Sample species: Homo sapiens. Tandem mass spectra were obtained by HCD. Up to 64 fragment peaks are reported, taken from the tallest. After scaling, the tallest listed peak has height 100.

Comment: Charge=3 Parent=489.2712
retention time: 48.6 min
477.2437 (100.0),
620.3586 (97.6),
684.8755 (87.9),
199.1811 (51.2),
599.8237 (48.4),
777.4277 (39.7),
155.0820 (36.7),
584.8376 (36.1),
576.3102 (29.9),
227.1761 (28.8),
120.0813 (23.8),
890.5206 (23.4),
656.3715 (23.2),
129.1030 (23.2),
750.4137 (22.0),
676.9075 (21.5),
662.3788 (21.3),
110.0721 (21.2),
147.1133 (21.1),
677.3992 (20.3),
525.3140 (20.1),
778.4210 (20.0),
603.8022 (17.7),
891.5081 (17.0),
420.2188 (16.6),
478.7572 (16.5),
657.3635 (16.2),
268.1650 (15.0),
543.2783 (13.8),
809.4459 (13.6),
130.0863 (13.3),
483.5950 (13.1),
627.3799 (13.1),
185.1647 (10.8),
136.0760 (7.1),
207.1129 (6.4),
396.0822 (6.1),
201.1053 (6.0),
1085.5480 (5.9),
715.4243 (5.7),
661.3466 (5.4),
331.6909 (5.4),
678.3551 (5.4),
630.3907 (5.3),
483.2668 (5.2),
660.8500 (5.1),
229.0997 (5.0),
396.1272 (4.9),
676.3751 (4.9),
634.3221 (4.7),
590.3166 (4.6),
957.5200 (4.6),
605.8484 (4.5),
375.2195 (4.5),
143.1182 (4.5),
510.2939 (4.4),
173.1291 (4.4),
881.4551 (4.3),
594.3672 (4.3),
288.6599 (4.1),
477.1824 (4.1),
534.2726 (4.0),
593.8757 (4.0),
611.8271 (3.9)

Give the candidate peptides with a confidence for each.
  PGILEFFHHQLK (99%)

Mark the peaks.
110.0721 [Imm-H]; 120.0813 [Imm-F]; 129.1030 [y(1)-H2O]; 130.0863 [y(1)-NH3]; 147.1133 [y(1)]; 155.0820 [b(2)]; 268.1650 [b(3)]; 331.6909 [y(5)(2+)]; 478.7572 [y(7)(2+)]; 483.2668 [p-H2O(3+)]; 483.5950 [p-NH3(3+)]; 510.2939 [b(5)]; 525.3140 [y(4)]; 534.2726 [y(8)-H2O(2+)]; 543.2783 [y(8)(2+)]; 599.8237 [y(9)(2+)]; 603.8022 [b(10)(2+)]; 656.3715 [y(10)(2+)]; 657.3635 [b(6)]; 662.3788 [y(5)]; 684.8755 [y(11)(2+)]; 809.4459 [y(6)]; 1085.5480 [y(8)]